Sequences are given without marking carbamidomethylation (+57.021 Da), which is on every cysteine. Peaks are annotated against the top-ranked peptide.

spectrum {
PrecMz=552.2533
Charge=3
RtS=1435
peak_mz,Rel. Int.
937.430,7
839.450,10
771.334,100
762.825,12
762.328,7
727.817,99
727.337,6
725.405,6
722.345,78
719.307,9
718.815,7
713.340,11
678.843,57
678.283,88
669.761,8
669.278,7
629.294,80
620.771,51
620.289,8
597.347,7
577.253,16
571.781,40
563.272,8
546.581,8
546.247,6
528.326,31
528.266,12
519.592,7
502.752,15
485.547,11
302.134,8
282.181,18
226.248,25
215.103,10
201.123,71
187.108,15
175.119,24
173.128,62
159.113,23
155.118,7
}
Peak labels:
  175.119 y1
  528.326 y4
  937.430 y7
  577.253 y9^2
  620.771 y10^2
  678.283 y11^2
  727.817 y12^2
  485.547 y12^3
  771.334 y13^2
  201.123 b2
  597.347 y5-H3PO4
  725.405 y6-H3PO4
  839.450 y7-H3PO4
  528.266 y9-H3PO4^2
  571.781 y10-H3PO4^2
  629.294 y11-H3PO4^2
  669.278 y11-H2O^2
  718.815 y12-H2O^2
  719.307 y12-NH3^2
  722.345 y13-H3PO4^2
  762.328 y13-H2O^2
  762.825 y13-NH3^2
  282.181 b3-H2O
  173.128 a2
  519.592 prec-H3PO4^3
  546.247 prec-H2O^3
  546.581 prec-NH3^3
  159.113 SV-CO internal
  187.108 SV internal
  215.103 VD internal
  302.134 SVD internal
ID: LSVDSSENQS[Phospho]PQKR 99%
Monoisotopic mass: 1653.7359 Da
Bonds covered: 8 of 13
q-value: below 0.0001
Observed mass: 1653.738 Da
Residues whose order the peaks leave open: S6-E7, N8-S10, P11-K13

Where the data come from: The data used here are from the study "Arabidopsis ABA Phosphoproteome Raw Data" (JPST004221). Origin (species): Arabidopsis thaliana. Experimental condition: strain: Col-0; genotype: wild type; material: shoot; treatment: abscisic acid (ABA); dose: 50 µM; time: 90 min; extract: phosphopeptide enrichment (HAMMOC). The proteins were cleaved with trypsin. Instrument: Q Exactive (fragmentation by HCD).